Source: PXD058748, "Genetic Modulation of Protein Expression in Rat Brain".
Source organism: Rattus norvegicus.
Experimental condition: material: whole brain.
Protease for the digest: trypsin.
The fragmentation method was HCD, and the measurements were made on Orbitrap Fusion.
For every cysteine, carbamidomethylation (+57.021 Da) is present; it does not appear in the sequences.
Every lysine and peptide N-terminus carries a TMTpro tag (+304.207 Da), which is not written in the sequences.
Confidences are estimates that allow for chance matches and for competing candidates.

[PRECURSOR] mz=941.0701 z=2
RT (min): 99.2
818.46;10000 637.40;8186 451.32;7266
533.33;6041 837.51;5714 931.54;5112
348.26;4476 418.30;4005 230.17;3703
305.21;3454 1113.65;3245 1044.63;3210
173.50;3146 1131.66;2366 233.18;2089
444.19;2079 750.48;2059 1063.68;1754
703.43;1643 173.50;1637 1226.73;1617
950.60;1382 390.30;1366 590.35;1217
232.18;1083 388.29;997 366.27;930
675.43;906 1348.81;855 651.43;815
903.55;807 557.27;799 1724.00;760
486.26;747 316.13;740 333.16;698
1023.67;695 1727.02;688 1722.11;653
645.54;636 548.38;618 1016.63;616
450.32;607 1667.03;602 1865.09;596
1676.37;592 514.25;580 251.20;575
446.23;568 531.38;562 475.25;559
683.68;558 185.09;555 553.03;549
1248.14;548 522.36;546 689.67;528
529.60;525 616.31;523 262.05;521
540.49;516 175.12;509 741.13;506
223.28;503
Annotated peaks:
m/z 451.32: y1+
m/z 637.40: y2+
m/z 750.48: y3+
m/z 837.51: y4+
m/z 950.60: y5+
m/z 1063.68: y6+
m/z 1348.81: y9+
m/z 418.30: b1+
m/z 533.33: b2+
m/z 590.35: b3+
m/z 703.43: b4+
m/z 818.46: b5+
m/z 931.54: b6+
m/z 1044.63: b7+
m/z 1131.66: b8+
m/z 1113.65: b8-H2O+
m/z 1226.73: b9-H2O+
m/z 390.30: a1+
m/z 675.43: a4+
m/z 903.55: a6+
m/z 1016.63: a7+
m/z 305.21: whole tag
Candidate sequences:
* LDGLDLISIWK (prob. 99%)
Formula: C76[13C]14H147N15[15N]4O23 | Monoisotopic mass: 1880.1268 Da | Error: -0.6 ppm | Matched intensity: 64% | Bonds covered: 10 of 10 | Protein match: Alkaline phosphatase, tissue-nonspecific isozyme (Alpl, P08289) | Location: 247-257 | Protein's organism: Rattus norvegicus | Order not shown by the fragments: none